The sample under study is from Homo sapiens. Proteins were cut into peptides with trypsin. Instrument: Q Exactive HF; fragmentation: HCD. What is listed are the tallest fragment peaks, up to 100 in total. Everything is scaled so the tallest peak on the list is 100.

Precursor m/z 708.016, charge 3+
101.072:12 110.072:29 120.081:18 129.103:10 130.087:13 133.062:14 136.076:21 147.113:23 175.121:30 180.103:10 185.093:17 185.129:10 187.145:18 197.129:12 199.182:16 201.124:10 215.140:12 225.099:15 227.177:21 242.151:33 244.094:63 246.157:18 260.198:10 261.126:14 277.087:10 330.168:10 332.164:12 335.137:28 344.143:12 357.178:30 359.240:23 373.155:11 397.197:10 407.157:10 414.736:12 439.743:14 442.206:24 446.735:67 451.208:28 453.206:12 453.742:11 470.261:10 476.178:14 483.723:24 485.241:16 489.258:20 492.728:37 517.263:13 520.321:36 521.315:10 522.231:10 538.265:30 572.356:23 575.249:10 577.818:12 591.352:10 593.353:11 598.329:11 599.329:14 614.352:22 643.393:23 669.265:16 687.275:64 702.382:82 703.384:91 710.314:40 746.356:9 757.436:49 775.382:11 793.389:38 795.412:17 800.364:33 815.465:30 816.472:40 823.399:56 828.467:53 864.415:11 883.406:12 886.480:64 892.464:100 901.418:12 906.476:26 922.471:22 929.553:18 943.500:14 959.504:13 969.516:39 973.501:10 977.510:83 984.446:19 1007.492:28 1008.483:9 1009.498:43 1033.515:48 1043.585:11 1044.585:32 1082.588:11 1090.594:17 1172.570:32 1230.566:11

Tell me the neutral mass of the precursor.
2121.026 Da, where the mass equals 3 times (m/z − 1.00728).

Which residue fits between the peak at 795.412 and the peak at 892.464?
Delta = 97.052; match: proline (P) (residue mass 97.053).

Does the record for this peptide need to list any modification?
Yes. Reportable: oxidation on M6 and oxidation on M14.

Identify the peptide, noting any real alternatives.
HSVESM(+15.99)ITTLDPGM(+15.99)APYIK
How sure: confident, 99%

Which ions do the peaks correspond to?
147.113 y1, 260.198 y2, 520.321 y4, 591.352 y5, 795.412 y7, 892.464 y8, 446.735 y8^2, 1007.492 y9, 225.099 b2, 453.206 b4, 687.275 b6, 344.143 b6^2, 800.364 b7, 901.418 b8, 451.208 b8^2, 1230.566 b11, 129.103 y1-H2O, 130.087 y1-NH3, 828.467 y8-CH4SO, 414.736 y8-CH4SO^2, 522.231 b5-H2O, 669.265 b6-H2O, 335.137 b6-H2O^2, 883.406 b8-H2O, 442.206 b8-H2O^2, 984.446 b9-H2O, 492.728 b9-H2O^2, 330.168 internal-TLD, 332.164 internal-APY, 373.155 internal-PGM(+15.99)A, 110.072 Imm-H, 136.076 Imm-Y

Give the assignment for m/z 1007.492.
m/z 1007.492 is assigned as y9, that is, the last 9 residues (DPGMAPYIK), charge 1+.

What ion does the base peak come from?
m/z 892.464 is y8: the last 8 residues (PGMAPYIK), charge 1+.